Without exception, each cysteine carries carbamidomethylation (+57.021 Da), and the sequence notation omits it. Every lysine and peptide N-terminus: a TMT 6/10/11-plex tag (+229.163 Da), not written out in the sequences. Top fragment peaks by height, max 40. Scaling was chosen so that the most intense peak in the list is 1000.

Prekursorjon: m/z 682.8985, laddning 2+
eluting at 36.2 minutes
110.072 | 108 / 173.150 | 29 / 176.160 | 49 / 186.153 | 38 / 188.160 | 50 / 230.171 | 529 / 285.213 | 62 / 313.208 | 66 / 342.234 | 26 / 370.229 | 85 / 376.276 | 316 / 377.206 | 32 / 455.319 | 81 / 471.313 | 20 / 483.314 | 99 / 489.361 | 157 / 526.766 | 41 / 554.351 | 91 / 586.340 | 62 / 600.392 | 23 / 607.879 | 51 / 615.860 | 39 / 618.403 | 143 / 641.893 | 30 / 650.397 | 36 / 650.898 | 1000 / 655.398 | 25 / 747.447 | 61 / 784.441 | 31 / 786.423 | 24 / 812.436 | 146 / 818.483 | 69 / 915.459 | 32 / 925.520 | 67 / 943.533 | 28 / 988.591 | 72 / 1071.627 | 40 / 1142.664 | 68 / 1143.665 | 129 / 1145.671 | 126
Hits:
* M(ox)GLAEEIK [99%]
Modifications: oxidation on M1; Calculated monoisotopic mass: 1363.7787 Da; Precursor mass error: +2.8 ppm; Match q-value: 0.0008; From protein: Acetyl-CoA carboxylase 2 (Acacb, E9Q4Z2); Position in protein: 1825-1832; Precursor neutral mass: 1363.782 Da
Assigned peaks: parent-CH4SO 2+ 650.898 | intact tag 230.171 | y1 376.276 | y2 489.361 | b6-CH4SO 812.436 | y3 618.403 | b3-CH4SO 483.314 | b4-CH4SO 554.351 | b2-CH4SO 370.229 | y7 988.591 | y5 818.483 | b7-CH4SO 925.520 | y4 747.447 | b1 377.206 | y3-H2O 600.392

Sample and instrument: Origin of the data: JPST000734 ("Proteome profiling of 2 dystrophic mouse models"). Source species: Mus musculus. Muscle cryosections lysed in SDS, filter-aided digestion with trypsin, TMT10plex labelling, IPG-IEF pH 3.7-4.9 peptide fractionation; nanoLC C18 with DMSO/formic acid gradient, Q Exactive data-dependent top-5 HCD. The protease used was trypsin. Instrument and fragmentation method: Q Exactive, HCD.